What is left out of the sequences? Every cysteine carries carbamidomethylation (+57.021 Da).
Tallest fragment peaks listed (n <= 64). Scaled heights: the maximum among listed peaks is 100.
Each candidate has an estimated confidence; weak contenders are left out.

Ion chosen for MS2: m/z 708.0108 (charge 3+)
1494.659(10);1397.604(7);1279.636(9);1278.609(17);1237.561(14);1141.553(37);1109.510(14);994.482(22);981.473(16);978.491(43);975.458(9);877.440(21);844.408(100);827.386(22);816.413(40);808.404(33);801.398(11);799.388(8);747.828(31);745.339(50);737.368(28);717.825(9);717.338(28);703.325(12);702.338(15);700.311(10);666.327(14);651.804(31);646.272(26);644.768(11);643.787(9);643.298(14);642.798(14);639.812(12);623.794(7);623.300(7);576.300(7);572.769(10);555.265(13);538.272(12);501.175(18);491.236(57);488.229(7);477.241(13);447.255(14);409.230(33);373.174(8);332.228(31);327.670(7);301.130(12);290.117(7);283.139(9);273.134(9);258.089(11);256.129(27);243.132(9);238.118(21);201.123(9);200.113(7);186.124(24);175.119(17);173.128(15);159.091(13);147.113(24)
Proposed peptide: (+43.01)-RGQTCVVHYTGMLEDGKK - very high
Modified residues: carbamylation on the N-terminus
Theoretical neutral mass: 2121.0095 Da
Intensity explained: 57%
Bond coverage: 12 of 17
Neutral mass: 2121.011 Da
Residues whose order the peaks leave open: G2-C5, M12-L13, G16-K17
Labelled peaks:
1494.659(10) ?;1397.604(7) ?;1279.636(9) ?;1278.609(17) y11;1237.561(14) ?;1141.553(37) y10;1109.510(14) ?;994.482(22) ?;981.473(16) b8;978.491(43) y9;975.458(9) ?;877.440(21) y8;844.408(100) b7;827.386(22) b7-NH3;816.413(40) a7;808.404(33) ?;801.398(11) ?;799.388(8) ?;747.828(31) ?;745.339(50) b6;737.368(28) ?;717.825(9) ?;717.338(28) ?;703.325(12) ?;702.338(15) precursor-NH3+++;700.311(10) ?;666.327(14) ?;651.804(31) b11++;646.272(26) b5;644.768(11) ?;643.787(9) ?;643.298(14) b11-NH3++;642.798(14) b11-H2O++;639.812(12) y11++;623.794(7) ?;623.300(7) b10++;576.300(7) y5;572.769(10) b9++;555.265(13) ?;538.272(12) ?;501.175(18) ?;491.236(57) b8++;488.229(7) ?;477.241(13) ?;447.255(14) y4;409.230(33) ?;373.174(8) b6++;332.228(31) y3;327.670(7) ?;301.130(12) HY internal;290.117(7) TGM internal;283.139(9) ?;273.134(9) HY-CO internal;258.089(11) ?;256.129(27) ?;243.132(9) LE internal;238.118(21) ?;201.123(9) ?;200.113(7) b1;186.124(24) GK internal;175.119(17) ?;173.128(15) ?;159.091(13) ?;147.113(24) y1

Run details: Sample from Homo sapiens. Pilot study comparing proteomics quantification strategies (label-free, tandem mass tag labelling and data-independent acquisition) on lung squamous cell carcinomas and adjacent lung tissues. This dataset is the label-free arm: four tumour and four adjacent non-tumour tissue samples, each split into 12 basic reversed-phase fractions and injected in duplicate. Recorded for this sample: material: lung tissue; clinical group: lung squamous cell carcinoma tumor; method: label-free LC-MS/MS, Q Exactive, basic reversed-phase fractionation; fraction: bRPLC fraction 06. The protein sample was treated with trypsin for digestion. The fragmentation method was HCD.